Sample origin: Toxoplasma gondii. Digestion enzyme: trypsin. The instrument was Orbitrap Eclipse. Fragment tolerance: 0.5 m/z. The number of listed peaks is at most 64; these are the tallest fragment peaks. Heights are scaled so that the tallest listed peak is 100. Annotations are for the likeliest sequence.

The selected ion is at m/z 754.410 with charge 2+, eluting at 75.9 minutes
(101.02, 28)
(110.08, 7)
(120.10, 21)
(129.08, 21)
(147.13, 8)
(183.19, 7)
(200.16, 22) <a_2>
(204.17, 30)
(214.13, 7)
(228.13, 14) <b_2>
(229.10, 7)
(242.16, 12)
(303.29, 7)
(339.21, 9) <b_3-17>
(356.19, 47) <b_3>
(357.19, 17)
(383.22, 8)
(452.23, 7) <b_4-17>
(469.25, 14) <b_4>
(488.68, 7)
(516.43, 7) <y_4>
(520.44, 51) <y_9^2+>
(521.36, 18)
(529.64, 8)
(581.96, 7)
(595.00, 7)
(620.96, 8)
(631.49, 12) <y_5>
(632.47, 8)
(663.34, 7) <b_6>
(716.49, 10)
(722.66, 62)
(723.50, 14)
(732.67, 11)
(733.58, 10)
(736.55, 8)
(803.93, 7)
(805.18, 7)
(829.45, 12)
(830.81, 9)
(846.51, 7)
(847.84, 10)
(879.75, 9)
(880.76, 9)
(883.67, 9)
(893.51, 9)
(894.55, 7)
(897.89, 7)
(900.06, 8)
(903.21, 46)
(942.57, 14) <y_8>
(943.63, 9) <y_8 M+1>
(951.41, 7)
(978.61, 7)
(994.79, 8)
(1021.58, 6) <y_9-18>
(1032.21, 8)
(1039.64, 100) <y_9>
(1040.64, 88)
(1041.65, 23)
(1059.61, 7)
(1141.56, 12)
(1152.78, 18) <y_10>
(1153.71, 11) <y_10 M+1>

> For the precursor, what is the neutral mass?
Taking the proton mass 1.00728 off the m/z and then multiplying by 2 gives 1506.805 Da.

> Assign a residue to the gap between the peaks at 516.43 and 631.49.
Here the gap is 115.06, a match for aspartate (D) with its residue mass of 115.03.

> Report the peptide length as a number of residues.
13 residues long.

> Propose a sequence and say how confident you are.
NLQLPPVDDEVLR (high)

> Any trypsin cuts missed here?
No missed sites.

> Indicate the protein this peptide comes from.
non-specific serine/threonine protein kinase (CDPK6, S8EQY1), residues 961 to 973.

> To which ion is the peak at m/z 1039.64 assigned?
The peak at m/z 1039.64 is the ion y_9, which here means the last 9 residues (PPVDDEVLR), charge 1+.

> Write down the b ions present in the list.
b2, b3, b4 and b6.